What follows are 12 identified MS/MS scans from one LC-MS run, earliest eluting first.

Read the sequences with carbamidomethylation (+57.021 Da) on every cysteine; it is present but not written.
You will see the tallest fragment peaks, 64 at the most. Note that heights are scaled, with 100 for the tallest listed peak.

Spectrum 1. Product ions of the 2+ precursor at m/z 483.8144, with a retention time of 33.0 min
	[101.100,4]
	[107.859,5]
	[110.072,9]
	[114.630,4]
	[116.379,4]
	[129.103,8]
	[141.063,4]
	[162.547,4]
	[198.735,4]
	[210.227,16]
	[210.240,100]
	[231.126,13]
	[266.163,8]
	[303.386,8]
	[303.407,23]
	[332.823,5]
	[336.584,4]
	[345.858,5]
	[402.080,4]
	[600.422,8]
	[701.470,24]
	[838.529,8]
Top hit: KHTALLRK
Est. probability: 90%
Alternatives: none found
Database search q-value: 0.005
Observed mass: 965.614 Da
Order not shown by the fragments: A4-K8
Peak annotations:
imm H 110.072
y1-H2O 129.103
b2 266.163
y5 600.422
y6 701.470
y7 838.529

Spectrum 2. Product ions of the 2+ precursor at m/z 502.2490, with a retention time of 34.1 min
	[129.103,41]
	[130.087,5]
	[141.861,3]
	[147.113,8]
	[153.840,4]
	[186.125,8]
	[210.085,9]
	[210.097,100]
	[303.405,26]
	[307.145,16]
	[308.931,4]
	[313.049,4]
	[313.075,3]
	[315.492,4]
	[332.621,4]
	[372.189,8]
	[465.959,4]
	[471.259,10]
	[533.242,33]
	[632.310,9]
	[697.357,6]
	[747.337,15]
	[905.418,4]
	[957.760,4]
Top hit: AGKDVPECK
Est. probability: 99%
Alternatives: none found
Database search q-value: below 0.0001
Observed mass: 1002.483 Da
Order not shown by the fragments: A1-K3, P6-E7
Peak annotations:
y1-H2O 129.103
y1-NH3 130.087
y1 147.113
y2 307.145
b4 372.189
b5 471.259
y4 533.242
y5 632.310
b7 697.357
y6 747.337

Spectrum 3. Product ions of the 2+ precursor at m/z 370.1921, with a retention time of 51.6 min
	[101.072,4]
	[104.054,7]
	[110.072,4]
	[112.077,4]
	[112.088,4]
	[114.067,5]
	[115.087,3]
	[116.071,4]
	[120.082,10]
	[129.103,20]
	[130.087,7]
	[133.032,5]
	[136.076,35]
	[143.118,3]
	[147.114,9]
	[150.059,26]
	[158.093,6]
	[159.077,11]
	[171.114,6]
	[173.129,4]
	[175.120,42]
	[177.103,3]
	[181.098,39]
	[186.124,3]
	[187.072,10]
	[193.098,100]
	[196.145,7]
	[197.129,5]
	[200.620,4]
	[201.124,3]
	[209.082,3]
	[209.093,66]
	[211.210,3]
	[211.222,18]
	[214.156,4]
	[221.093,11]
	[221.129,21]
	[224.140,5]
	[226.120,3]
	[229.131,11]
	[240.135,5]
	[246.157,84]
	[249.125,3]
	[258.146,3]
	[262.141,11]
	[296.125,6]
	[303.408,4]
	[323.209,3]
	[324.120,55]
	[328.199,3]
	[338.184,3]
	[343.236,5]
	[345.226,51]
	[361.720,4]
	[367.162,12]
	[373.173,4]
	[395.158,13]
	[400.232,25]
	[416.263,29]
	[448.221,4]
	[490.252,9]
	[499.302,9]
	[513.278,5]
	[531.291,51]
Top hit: [-17.0265]-QPDAVAR
Est. probability: 98%
Alternatives: none found
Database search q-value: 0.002
Observed mass: 738.370 Da
Order not shown by the fragments: Q1-P2
Peak annotations:
imm Q 101.072
imm R-NH3 112.088
internal AV-CO 143.118
y1-NH3 158.093
internal DA-CO 159.077
internal AV 171.114
y1 175.120
a2 181.098
internal DA 187.072
b2 209.093
y2-NH3 229.131
y2 246.157
a3 296.125
b3 324.120
y3-NH3 328.199
y3 345.226
a4 367.162
b4 395.158
y4 416.263
y5-H2O 513.278
y5 531.291

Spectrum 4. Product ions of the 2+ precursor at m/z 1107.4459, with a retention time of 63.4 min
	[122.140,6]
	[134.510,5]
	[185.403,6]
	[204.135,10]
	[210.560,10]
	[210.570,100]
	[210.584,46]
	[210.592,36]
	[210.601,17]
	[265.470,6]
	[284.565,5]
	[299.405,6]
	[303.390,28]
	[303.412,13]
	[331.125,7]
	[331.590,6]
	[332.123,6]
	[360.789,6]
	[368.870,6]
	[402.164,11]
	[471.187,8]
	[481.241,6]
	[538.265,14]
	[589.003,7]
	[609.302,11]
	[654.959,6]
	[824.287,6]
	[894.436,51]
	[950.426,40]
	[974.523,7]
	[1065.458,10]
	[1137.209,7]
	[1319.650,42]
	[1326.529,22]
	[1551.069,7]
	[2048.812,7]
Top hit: SDAGASQDGVTCDPDEAGNYGK
Est. probability: 90%
Alternatives: none found
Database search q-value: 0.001
Observed mass: 2212.877 Da
Order not shown by the fragments: S1-G4, S6-V10, T11-C12, P14-E16, N19-Y20, G21-K22
Peak annotations:
y2 204.135
b4 331.125
b5 402.164
b6-H2O 471.187
y4 481.241
y5 538.265
y6 609.302
y9 950.426
y10 1065.458
y12 1326.529

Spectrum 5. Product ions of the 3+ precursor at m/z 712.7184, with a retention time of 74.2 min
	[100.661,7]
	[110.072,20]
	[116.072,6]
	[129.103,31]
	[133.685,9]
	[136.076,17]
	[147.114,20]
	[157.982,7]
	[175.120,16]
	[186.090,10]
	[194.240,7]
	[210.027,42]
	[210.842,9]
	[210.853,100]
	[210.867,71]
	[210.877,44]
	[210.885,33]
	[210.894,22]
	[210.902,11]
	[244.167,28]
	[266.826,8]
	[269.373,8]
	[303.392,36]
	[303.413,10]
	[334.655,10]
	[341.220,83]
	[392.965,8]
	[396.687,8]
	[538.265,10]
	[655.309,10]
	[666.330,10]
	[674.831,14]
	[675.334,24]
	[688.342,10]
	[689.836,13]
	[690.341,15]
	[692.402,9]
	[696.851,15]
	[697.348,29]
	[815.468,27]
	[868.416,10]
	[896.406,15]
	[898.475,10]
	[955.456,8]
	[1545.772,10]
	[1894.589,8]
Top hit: GAGPEKDHVYLQLHHLPPK
Est. probability: 90%
Alternatives: none found
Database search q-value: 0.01
Observed mass: 2135.133 Da
Order not shown by the fragments: G1-G3, P4-D7, V9-H14, H15-L16
Peak annotations:
imm H 110.072
y1-H2O 129.103
imm Y 136.076
y1 147.114
b3 186.090
y2 244.167
y3 341.220
b8++ 396.687
b7 655.309
b16++ 898.475
b14 1545.772

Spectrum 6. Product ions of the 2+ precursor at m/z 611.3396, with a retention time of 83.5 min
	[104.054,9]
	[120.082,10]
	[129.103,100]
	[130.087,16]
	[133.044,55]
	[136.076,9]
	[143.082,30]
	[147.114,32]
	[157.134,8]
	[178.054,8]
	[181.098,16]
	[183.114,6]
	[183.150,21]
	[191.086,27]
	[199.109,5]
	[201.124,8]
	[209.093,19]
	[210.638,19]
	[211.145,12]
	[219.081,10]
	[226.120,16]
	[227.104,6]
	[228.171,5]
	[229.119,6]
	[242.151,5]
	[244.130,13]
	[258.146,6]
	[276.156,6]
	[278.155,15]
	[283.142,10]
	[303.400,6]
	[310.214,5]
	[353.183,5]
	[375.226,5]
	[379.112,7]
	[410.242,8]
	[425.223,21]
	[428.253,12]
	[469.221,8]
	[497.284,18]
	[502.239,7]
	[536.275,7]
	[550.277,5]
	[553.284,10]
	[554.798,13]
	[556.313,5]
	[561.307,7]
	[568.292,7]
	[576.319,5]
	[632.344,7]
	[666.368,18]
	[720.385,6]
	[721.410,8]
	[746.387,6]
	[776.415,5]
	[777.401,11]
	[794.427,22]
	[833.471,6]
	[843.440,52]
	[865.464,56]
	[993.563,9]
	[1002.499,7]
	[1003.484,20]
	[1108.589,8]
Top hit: LDKAQLQFMK
Est. probability: 99%
Alternatives: none found
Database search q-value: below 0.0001
Observed mass: 1220.665 Da
Order not shown by the fragments: none
Peak annotations:
imm M 104.054
imm F 120.082
y1-H2O 129.103
y1-NH3 130.087
y1 147.114
a2 201.124
b2 229.119
y2 278.155
b4-H2O 410.242
y3 425.223
b4 428.253
y8++ 497.284
y4 553.284
y9++ 554.798
b5 556.313
y5 666.368
y6-NH3 777.401
y6 794.427
y7 865.464
y8 993.563
y9 1108.589

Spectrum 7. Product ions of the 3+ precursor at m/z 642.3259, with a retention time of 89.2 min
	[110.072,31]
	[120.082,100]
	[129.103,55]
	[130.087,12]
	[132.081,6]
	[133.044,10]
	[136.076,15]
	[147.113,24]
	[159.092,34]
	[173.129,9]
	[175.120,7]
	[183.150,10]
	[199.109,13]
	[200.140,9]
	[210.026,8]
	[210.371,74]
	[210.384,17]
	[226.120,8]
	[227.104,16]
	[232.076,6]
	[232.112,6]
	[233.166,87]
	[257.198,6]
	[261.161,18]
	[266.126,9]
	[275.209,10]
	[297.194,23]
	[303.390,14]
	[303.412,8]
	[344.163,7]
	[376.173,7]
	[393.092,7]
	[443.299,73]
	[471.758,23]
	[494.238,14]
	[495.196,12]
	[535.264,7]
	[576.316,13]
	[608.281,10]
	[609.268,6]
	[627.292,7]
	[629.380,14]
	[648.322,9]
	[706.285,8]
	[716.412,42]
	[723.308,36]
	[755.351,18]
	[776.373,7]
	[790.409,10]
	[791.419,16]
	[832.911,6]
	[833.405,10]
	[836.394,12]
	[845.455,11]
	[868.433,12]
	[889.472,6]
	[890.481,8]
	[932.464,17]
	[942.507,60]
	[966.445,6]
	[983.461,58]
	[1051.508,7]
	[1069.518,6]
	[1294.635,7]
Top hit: FINDHQLDPESWPAKK
Est. probability: 99%
Alternatives: none found
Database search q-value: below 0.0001
Observed mass: 1923.956 Da
Order not shown by the fragments: F1-I2, N3-H5, P13-A14
Peak annotations:
imm H 110.072
imm F 120.082
y1-H2O 129.103
y1-NH3 130.087
y1 147.113
imm W 159.092
internal PE-CO 199.109
internal AK 200.140
internal PE 227.104
a2 233.166
y2-H2O 257.198
b2 261.161
internal HQ 266.126
y2 275.209
internal PAK 297.194
y4 443.299
y8++ 471.758
internal DHQL 494.238
internal NDHQ 495.196
b5 627.292
y5 629.380
y6 716.412
b6 755.351
y14++ 832.911
y14++ isotope 833.405
y7 845.455
b7 868.433
y8 942.507
b8-NH3 966.445
b8 983.461

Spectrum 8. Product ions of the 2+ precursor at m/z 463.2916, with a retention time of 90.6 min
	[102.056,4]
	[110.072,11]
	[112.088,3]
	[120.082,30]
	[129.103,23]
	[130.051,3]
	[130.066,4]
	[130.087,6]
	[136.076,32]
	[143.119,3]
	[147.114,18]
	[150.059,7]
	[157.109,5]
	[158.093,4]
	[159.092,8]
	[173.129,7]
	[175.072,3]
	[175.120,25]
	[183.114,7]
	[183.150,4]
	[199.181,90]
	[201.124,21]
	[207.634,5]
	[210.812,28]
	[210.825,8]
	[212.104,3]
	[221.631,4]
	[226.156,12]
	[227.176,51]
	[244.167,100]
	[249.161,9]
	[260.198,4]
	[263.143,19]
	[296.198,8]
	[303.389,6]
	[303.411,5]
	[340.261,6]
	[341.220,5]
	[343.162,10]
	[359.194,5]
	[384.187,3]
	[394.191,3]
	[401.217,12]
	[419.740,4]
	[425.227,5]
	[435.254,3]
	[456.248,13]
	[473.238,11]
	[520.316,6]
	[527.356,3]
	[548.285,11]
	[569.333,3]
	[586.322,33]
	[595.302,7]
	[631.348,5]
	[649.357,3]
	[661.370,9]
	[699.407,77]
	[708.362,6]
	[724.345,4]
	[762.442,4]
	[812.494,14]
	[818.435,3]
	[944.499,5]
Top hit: LLILNDPK
Est. probability: 99%
Alternatives: none found
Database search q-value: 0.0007
Observed mass: 924.569 Da
Order not shown by the fragments: none
Peak annotations:
y1-H2O 129.103
y1-NH3 130.087
y1 147.114
a2 199.181
y2-H2O 226.156
b2 227.176
y2 244.167
b3 340.261
internal ILN 341.220
internal LND 343.162
y3 359.194
internal ILND 456.248
y4 473.238
y5 586.322
y6 699.407
b7-NH3 762.442
y7 812.494

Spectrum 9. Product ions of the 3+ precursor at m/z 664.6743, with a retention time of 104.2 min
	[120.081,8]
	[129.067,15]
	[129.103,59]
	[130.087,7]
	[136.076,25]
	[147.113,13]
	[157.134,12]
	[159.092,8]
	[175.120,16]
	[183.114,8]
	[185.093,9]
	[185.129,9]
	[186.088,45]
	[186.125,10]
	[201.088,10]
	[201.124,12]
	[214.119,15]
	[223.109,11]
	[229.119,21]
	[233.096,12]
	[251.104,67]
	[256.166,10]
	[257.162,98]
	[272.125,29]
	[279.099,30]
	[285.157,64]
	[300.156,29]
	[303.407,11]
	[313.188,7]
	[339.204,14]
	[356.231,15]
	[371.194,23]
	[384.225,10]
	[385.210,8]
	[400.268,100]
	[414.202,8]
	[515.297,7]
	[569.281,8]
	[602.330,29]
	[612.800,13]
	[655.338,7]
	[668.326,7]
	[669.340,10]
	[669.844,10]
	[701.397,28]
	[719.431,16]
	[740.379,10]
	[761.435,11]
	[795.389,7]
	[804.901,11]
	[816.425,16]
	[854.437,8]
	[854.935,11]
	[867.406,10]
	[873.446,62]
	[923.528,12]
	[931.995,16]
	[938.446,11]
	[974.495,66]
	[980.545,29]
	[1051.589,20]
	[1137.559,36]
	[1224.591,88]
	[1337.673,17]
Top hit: AGGVVEAAISYTGDVSDPKR
Est. probability: 99%
Alternatives: none found
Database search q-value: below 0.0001
Observed mass: 1991.001 Da
Order not shown by the fragments: A1-G2, P18-K19
Peak annotations:
b2 129.067
imm Y 136.076
internal AI-CO 157.134
y1 175.120
internal IS-H2O 183.114
internal AI 185.129
b3 186.088
internal EA 201.088
internal IS 201.124
internal GGV 214.119
internal SY-CO 223.109
internal VE 229.119
internal SY 251.104
internal GVV 256.166
a4 257.162
internal EAA 272.125
b4 285.157
internal VEA 300.156
internal GGVV 313.188
a5 356.231
internal VEAA 371.194
b5 384.225
internal GVVE 385.210
y3 400.268
y4 515.297
y10++ 569.281
y5 602.330
y11++ 612.800
b8 655.338
y12++ 669.340
y12++ isotope 669.844
y6 701.397
y14++ 740.379
y15++ 804.901
y7 816.425
y16++ 854.437
y16++ isotope 854.935
y8 873.446
y9 974.495
y10 1137.559
y11 1224.591
y12 1337.673
Probable second peptide in the scan: DYAGGFSSALITK (2+, m/z 665.34): y1 147.113, b2 279.099, y7 719.431, y9 923.528, y10 980.545, y11 1051.589

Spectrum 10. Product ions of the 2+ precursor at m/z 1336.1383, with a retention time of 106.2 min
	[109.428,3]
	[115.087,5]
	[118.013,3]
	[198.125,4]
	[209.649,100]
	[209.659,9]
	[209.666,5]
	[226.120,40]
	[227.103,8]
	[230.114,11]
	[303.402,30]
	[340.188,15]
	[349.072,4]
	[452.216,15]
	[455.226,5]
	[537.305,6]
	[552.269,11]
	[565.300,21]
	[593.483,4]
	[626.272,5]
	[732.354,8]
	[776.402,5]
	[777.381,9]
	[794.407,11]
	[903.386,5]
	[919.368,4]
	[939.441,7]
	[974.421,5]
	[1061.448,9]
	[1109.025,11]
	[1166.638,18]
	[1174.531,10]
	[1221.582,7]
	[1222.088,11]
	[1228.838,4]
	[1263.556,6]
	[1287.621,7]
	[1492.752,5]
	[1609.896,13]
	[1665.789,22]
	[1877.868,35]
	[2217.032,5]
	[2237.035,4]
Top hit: TQPQPEIPDGPSHLLSANYYCQR
Est. probability: 99%
Alternatives: none found
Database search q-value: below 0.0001
Observed mass: 2670.262 Da
Order not shown by the fragments: T1-Q2, P3-Q4, P5-I7, P8-D9, G10-H13, N18-Y19, Y20-R23
Peak annotations:
b2 230.114
internal PEI 340.188
internal PQPE 452.216
b4 455.226
internal PEIPD 552.269
internal PQPEI 565.300
y4 626.272
b7-H2O 776.402
b7-NH3 777.381
b7 794.407
y6 903.386
y16++ 939.441
y7 974.421
y8 1061.448
y19++ 1109.025
y9 1174.531
y21++ 1221.582
y21++ isotope 1222.088
y10 1287.621
y14 1665.789
y16 1877.868
y19 2217.032

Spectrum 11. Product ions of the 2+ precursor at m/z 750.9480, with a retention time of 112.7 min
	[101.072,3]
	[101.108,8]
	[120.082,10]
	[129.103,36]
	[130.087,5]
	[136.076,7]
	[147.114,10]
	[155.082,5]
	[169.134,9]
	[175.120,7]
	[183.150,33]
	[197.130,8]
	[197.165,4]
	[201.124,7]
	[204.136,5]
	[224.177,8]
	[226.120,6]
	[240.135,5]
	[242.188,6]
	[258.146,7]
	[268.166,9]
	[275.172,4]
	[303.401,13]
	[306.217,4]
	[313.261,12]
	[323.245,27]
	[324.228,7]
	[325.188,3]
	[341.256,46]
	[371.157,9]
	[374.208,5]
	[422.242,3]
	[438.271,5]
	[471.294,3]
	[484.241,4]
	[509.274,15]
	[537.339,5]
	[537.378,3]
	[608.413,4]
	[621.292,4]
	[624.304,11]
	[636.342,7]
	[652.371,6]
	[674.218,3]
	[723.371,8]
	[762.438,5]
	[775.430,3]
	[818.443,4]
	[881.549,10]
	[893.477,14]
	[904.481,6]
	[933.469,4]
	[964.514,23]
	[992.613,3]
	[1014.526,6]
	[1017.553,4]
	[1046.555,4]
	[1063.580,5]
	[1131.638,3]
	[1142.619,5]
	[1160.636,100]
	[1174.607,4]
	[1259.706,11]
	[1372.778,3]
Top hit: KLVPVAGLVDSFQK
Est. probability: 99%
Alternatives: none found
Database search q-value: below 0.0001
Observed mass: 1499.881 Da
Order not shown by the fragments: G7-L8
Peak annotations:
imm Q 101.072
a1 101.108
imm F 120.082
y1-H2O 129.103
y1-NH3 130.087
y1 147.114
internal VP-CO 169.134
internal VP 197.130
b2-H2O 224.177
b2 242.188
y2-NH3 258.146
internal PVA 268.166
y2 275.172
a3 313.261
b3-H2O 323.245
b3-NH3 324.228
internal PVAG 325.188
b3 341.256
y3 422.242
internal PVAGL 438.271
y4 509.274
internal PVAGLV 537.339
b5 537.378
b6 608.413
y5 624.304
y6 723.371
y7-H2O 818.443
y8 893.477
y9 964.514
b10 992.613
y10-NH3 1046.555
y10 1063.580
y11-H2O 1142.619
y11 1160.636
y12 1259.706
y13 1372.778

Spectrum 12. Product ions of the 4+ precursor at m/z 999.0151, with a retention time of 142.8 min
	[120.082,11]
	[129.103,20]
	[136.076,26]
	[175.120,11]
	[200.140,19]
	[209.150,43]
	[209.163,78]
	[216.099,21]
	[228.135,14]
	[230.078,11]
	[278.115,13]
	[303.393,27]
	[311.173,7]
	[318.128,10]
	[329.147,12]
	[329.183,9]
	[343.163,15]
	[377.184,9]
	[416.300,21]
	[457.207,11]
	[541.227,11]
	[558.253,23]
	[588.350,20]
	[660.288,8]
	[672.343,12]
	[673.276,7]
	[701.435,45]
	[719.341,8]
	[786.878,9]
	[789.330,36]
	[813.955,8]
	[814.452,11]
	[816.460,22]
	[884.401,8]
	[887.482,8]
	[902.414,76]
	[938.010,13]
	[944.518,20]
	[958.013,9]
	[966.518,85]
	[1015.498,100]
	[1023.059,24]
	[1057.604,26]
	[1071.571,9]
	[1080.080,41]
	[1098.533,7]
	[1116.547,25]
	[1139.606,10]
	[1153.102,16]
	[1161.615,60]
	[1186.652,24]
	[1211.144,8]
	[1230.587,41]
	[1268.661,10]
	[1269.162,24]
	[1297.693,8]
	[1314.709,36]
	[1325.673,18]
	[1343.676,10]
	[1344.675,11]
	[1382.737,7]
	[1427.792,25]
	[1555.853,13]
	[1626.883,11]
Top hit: KTDGEEELITNLNDVYNLGTFAQIQELQDLGDKLR
Est. probability: 99%
Alternatives: none found
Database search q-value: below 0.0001
Observed mass: 3992.031 Da
Order not shown by the fragments: K1-E6, G31-D32, K33-L34
Peak annotations:
imm F 120.082
imm Y 136.076
y1 175.120
y3-NH3++ 200.140
internal TN 216.099
internal NL 228.135
internal ND 230.078
internal YN 278.115
internal ITN-H2O 311.173
internal NDV 329.147
internal ITN 329.183
internal LND 343.163
internal VYN 377.184
y3 416.300
internal NLND 457.207
y5 588.350
b6 660.288
b12++ 672.343
y6 701.435
b14++ 786.878
b7 789.330
y14++ 813.955
y14++ isotope 814.452
y7 816.460
b8-H2O 884.401
y15++ 887.482
b8 902.414
y16++ 938.010
y8 944.518
y17-NH3++ 958.013
y17++ 966.518
b9 1015.498
y18++ 1023.059
y9 1057.604
y19-NH3++ 1071.571
y19++ 1080.080
b10-H2O 1098.533
b10 1116.547
y20-NH3++ 1153.102
y20++ 1161.615
y10 1186.652
y21++ 1211.144
b11 1230.587
y22++ 1268.661
y22++ isotope 1269.162
y11 1314.709
y23++ 1325.673
b12 1343.676
b12 isotope 1344.675
y12 1427.792
y13 1555.853
y14 1626.883

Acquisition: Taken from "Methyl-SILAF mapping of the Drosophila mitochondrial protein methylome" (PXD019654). Species sampled: Drosophila melanogaster. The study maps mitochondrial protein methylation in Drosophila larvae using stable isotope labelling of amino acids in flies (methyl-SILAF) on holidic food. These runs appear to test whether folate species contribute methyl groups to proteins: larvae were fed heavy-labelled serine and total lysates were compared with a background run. Digestion: trypsin. Fragmentation used: HCD.